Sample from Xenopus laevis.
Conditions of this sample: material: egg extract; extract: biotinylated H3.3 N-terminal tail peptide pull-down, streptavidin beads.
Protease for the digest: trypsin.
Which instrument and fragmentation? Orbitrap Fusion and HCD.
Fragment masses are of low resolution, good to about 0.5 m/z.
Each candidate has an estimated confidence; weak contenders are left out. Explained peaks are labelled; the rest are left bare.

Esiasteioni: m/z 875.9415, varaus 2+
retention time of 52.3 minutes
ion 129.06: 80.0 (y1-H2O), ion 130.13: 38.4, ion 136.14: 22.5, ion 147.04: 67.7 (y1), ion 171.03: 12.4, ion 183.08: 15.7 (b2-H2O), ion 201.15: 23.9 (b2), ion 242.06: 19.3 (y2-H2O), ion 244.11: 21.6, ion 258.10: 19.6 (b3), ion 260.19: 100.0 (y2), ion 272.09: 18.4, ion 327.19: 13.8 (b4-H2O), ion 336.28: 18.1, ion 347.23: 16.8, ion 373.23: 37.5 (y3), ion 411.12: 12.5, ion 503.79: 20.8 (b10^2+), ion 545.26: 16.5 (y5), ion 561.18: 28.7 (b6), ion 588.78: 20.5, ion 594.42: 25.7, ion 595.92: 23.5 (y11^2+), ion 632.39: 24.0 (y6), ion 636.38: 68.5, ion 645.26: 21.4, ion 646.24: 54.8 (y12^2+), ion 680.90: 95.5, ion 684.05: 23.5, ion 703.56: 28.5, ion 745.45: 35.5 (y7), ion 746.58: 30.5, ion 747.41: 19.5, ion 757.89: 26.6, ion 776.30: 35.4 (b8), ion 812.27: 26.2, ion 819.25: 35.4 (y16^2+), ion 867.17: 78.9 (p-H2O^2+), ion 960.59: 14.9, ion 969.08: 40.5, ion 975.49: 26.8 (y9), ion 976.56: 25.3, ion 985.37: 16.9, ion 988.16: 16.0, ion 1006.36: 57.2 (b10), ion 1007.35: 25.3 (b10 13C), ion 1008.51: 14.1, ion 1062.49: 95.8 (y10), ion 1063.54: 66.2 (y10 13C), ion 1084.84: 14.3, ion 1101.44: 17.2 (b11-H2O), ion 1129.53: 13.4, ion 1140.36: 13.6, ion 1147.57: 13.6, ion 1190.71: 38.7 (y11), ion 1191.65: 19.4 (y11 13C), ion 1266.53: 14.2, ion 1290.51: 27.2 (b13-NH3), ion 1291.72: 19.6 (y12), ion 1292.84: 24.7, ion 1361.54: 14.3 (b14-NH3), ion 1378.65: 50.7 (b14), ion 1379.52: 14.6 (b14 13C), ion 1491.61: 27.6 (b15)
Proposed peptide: [+42.0106]-ASGSDTKSDDLSTAILK
Certainty: firm
PTMs: acetylation on the N-terminus
Monoisotopic mass: 1749.8632 Da
Precursor error: +3.0 ppm
Cleavages seen: 13 of 16
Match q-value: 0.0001
Order not shown by the fragments: S4-D5, T13-A14